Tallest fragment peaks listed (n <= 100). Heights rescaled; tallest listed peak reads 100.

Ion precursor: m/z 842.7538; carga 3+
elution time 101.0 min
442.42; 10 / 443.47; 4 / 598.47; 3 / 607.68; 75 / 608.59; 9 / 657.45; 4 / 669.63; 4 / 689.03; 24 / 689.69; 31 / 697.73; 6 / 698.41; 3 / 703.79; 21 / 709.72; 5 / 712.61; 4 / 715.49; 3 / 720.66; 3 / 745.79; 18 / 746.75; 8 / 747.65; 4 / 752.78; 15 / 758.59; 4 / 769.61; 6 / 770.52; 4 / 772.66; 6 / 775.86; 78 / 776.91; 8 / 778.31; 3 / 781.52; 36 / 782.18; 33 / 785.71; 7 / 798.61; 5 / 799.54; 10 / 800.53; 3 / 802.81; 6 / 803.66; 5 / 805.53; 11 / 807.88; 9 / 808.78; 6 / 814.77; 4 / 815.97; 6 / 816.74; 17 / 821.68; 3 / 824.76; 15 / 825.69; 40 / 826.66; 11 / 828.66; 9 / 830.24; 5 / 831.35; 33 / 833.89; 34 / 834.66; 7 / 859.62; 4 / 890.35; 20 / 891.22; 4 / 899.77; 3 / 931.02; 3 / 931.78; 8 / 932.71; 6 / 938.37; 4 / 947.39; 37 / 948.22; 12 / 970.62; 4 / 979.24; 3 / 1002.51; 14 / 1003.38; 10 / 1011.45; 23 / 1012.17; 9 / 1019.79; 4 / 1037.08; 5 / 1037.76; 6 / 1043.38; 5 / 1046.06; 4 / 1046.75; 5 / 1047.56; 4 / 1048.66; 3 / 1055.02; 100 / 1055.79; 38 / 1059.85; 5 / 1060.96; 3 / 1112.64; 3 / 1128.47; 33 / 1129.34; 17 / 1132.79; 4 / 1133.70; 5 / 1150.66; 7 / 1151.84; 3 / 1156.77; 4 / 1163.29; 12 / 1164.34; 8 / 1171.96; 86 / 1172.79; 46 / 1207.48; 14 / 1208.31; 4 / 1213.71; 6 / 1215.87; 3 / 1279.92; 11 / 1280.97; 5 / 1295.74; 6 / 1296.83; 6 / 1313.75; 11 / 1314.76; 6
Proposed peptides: no reliable match

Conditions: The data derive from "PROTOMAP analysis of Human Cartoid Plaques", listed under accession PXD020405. Origin (species): Homo sapiens. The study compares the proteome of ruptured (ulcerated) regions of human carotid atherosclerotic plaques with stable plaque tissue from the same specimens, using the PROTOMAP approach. Conditions of this sample: material: carotid atherosclerotic plaque tissue; clinical group: carotid atherosclerosis; method: SDS-PAGE in-gel tryptic digest, label-free LC-MS/MS; fraction: gel band 10. Peptides were generated by digestion with trypsin. For these spectra the fragmentation method was CID. The fragment scans are low resolution (about ±0.5 m/z).